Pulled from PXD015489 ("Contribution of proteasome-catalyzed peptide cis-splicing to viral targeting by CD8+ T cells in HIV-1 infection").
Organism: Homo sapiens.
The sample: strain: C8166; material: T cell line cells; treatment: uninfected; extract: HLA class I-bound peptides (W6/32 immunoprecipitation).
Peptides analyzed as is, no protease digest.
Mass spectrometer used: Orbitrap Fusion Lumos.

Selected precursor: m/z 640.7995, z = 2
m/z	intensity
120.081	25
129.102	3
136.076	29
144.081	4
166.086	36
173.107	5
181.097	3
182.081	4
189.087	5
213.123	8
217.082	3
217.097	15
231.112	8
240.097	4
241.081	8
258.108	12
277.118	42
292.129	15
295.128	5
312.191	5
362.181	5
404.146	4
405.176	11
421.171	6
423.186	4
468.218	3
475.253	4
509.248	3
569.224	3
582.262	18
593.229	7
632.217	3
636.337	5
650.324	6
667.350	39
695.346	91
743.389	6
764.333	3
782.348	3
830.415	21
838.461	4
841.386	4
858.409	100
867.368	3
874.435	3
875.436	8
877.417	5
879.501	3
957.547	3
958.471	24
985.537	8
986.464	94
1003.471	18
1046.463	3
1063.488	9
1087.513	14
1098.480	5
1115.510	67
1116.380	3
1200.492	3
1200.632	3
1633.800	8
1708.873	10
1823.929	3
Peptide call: [Gln->pyro-Glu]-QEARNIYQEF
How sure: firm
PTMs: cyclisation to pyroglutamate on the N-terminus | Chemical formula: C57H81N15O19 | Monoisotopic mass: 1279.5833 Da | Precursor error: +0.9 ppm | Intensity explained: 77% | Cleavages seen: 7 of 9 | Protein: Regulator of G-protein signaling 14 (RGS14, O43566) | Position in protein: 116-125 | Organism: Homo sapiens | Measured neutral mass: 1279.584 Da | Residues the ladder does not order: Q1-E2, A3-R4
Labelled peaks:
120.081 imm. F
136.076 imm. Y
166.086 y1
240.097 internal QE-H2O
241.081 b2
258.108 internal QE
277.118 y2-H2O
292.129 internal YQ
295.128 y2
405.176 y3-H2O
421.171 internal YQE
423.186 y3
468.218 b4
569.224 y4-NH3
582.262 b5
667.350 a6
695.346 b6
830.415 a7
841.386 b7-NH3
858.409 b7
958.471 a8
986.464 b8
1087.513 a9
1098.480 b9-NH3
1115.510 b9